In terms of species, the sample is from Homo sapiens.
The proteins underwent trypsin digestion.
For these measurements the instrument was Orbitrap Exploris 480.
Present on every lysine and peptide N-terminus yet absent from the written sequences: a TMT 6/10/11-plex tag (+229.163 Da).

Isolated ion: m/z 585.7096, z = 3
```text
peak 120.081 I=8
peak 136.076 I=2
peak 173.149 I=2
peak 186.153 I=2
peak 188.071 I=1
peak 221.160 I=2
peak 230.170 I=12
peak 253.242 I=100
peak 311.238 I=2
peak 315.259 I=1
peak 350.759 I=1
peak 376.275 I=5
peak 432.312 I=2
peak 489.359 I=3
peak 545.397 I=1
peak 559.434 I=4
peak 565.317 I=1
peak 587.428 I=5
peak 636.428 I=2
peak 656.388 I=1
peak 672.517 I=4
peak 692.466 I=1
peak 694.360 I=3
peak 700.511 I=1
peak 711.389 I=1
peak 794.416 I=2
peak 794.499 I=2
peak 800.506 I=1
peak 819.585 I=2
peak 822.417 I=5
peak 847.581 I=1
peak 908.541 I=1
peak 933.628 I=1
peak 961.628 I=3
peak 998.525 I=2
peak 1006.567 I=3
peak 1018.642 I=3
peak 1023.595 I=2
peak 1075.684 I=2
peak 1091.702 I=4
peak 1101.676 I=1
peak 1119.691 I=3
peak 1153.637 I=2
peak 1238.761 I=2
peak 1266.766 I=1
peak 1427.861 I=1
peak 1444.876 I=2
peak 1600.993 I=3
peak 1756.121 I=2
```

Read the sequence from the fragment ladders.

The precursor at m/z 585.7096 with charge 3+ has a neutral mass of 1754.107 Da.

y series, read from the C-terminus, beginning at water plus a proton (19.018):
y1 376.275: +357.257 = K(+229.16)
y2 489.359: +113.084 = L/I
y3 636.428: +147.069 = F
y5 794.499: +158.071 = a gap (could be A + S, or G + T, in either order)
y6 908.541: +114.042 = N
Gap from the last y ion to MH+: 846.57 = unidentified residues

b series, read from the N-terminus, starting from a proton (1.007):
b1 587.428: +586.421 = K(+229.16) with the terminal +229.16
b2 700.511: +113.083 = L/I
b3 847.581: +147.070 = F
b4 961.628: +114.047 = N
b5 1018.642: +57.014 = G
b6 1119.691: +101.049 = T
b7 1266.766: +147.075 = F
What remains between the final b ion and the whole peptide (MH+, less water)? 470.34 = a gap (could be K(+229.16) + L/I, in either order)

Peptide match KLFNGTFLK; calc. mass 1754.106 Da. Telling L from I takes more than these masses.

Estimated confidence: 0.99
Peaks accounted for: immonium F = 120.08; intact tag = 230.17; b2^2+ = 350.76; y1 = 376.28; y2 = 489.36; a1 = 559.43; b1 = 587.43; y3 = 636.43; a2 = 672.52; b2 = 700.51; y5 = 794.50; a3 = 819.59; b3 = 847.58; y6 = 908.54; a4 = 933.63; b4 = 961.63; b5 = 1018.64; a6 = 1091.70; b6-18 = 1101.68; b6 = 1119.69; a7 = 1238.76; b7 = 1266.77